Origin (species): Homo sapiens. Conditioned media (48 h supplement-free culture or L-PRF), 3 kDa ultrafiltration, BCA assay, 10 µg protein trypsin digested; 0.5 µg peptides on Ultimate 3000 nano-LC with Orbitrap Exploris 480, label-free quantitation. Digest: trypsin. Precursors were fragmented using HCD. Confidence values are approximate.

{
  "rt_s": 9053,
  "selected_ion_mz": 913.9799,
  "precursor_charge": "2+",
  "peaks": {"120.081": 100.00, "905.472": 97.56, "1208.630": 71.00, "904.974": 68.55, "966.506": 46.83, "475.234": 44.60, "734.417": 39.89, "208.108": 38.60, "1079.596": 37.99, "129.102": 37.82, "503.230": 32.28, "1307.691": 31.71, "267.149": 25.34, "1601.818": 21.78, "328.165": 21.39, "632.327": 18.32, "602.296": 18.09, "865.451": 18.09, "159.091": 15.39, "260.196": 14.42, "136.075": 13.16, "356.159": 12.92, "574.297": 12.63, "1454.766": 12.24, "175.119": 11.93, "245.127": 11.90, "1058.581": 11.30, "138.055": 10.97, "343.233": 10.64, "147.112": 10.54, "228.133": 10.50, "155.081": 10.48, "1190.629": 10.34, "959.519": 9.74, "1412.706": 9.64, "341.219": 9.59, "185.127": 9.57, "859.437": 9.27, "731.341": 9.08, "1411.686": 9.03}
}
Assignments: {"175.119": "y(1)", "734.417": "y(6)", "865.451": "y(7)", "966.506": "y(8)", "1079.596": "y(9)", "1208.630": "y(10)", "1307.691": "y(11)", "1454.766": "y(12)", "1601.818": "y(13)", "1190.629": "y(10)-H2O", "208.108": "b(2)-H2O", "356.159": "b(3)-NH3", "503.230": "b(4)-NH3", "602.296": "b(5)-NH3", "731.341": "b(6)-NH3", "904.974": "precursor-H2O²⁺", "905.472": "precursor-NH3²⁺", "245.127": "PF internal", "120.081": "immonium F", "136.075": "immonium Y"}
Top candidate: QPFFVELTMPYSVIR
How sure: secure
Competing matches: none found
Mods: none | Formula: C87H131N19O22S | Calculated mass: 1825.9437 Da | Precursor mass error: +0.9 ppm | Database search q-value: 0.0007 | Peptide ends: one end was not made by the enzyme